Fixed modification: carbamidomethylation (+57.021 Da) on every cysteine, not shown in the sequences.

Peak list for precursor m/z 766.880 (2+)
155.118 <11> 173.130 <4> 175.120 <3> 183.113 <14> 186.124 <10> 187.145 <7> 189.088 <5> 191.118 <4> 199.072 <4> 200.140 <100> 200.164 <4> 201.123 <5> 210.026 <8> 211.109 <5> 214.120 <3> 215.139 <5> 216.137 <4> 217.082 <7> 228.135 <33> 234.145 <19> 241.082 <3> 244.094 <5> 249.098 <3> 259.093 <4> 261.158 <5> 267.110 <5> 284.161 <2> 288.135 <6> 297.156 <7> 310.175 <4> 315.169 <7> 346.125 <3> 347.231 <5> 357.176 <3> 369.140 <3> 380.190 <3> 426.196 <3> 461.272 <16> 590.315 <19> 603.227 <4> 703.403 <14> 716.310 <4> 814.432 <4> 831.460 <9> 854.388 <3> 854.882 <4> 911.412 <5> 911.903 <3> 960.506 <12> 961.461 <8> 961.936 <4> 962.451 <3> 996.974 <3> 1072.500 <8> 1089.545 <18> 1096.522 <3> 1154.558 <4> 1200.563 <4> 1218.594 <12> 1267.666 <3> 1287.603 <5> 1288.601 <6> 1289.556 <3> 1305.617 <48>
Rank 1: NLSEEEQIENISK
Estimated probability: 99%
Formula: C63H105N17O27 | Backbone bonds with an ion: 10 of 12 | Observed mass: 1531.745 Da | Residues the ladder does not order: N1-L2, S12-K13
Fragment ions:
- 200.140: a2+
- 1305.617: y11+
- 228.135: b2+
- 590.315: y5+
- 234.145: y2+
- 1089.545: y9+
- 461.272: y4+
- 703.403: y6+
- 183.113: int. LS-H2O
- 1218.594: y10+
- 960.506: y8+
- 831.460: y7+
- 1072.500: b9+
- 217.082: int. SE
- 315.169: b3+
- 297.156: b3-H2O+
- 1288.601: y11-NH3+
- 211.109: b2-NH3+
- 1287.603: y11-H2O+
- 347.231: y3+
- 201.123: int. LS
- 189.088: int. SE-CO
- 244.094: int. EN
- 1200.563: y10-H2O+
- 173.130: int. LS-CO
- 216.137: y2-H2O+
- 814.432: y7-NH3+
- 259.093: int. EE
- 199.072: int. SE-H2O
- 357.176: int. IEN
- 346.125: int. SEE
- 241.082: int. EE-H2O
- 426.196: b4-H2O+

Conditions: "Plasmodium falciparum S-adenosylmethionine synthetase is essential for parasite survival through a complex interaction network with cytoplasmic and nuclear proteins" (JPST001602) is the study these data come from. Experimental condition: organism: Plasmodium falciparum; strain: NF54; extract: streptavidin pull-down of biotinylated proteins; method: nanoLC-MS/MS Orbitrap Exploris 480 DDA positive mode. The enzyme used for digestion was trypsin. The fragments were produced by HCD.